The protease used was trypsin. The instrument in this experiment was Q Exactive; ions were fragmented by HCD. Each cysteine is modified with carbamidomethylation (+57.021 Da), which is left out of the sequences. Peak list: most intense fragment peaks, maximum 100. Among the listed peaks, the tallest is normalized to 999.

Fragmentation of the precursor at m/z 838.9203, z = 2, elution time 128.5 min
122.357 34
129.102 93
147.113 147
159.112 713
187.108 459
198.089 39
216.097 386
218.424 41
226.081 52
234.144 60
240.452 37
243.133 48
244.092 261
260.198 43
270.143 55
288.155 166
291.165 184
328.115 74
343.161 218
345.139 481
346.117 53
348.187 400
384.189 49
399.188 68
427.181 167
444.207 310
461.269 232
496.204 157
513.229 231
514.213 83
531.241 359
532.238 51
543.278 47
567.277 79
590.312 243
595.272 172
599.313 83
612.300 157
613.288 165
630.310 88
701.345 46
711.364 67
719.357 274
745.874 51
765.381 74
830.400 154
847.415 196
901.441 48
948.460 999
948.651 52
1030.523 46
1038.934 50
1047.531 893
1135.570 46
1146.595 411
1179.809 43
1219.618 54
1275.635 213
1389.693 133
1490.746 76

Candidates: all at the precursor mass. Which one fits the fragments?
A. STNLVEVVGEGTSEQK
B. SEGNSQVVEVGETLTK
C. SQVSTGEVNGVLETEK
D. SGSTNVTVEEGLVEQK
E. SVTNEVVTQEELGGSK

SVTNEVVTQEELGGSK, labeled E. Counting the matched b and y ions gives 1 for A, 1 for B, 3 for C, 2 for D and 19 for E.

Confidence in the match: secure, 99%
Peaks accounted for: 129.10: y1-H2O, 147.11: y1, 159.11: a2, 187.11: b2, 198.09: internal-TN-H2O, 216.10: internal-TN, 226.08: internal-NE-H2O, 234.14: y2, 243.13: internal-EL, 244.09: internal-NE, 270.14: b3-H2O, 288.16: b3, 291.17: y3, 343.16: internal-NEV, 345.14: internal-TNE, 348.19: y4, 384.19: b4-H2O, 444.21: internal-VTNE, 461.27: y5, 513.23: b5-H2O, 514.21: b5-NH3, 531.24: b5, 590.31: y6, 612.30: b6-H2O, 613.29: b6-NH3, 630.31: b6, 701.35: y7-H2O, 711.36: b7-H2O, 719.36: y7, 745.87: y14(2+), 830.40: prec-NH3(2+), 847.42: y8, 948.46: y9, 1047.53: y10, 1146.60: y11, 1275.64: y12, 1389.69: y13, 1490.75: y14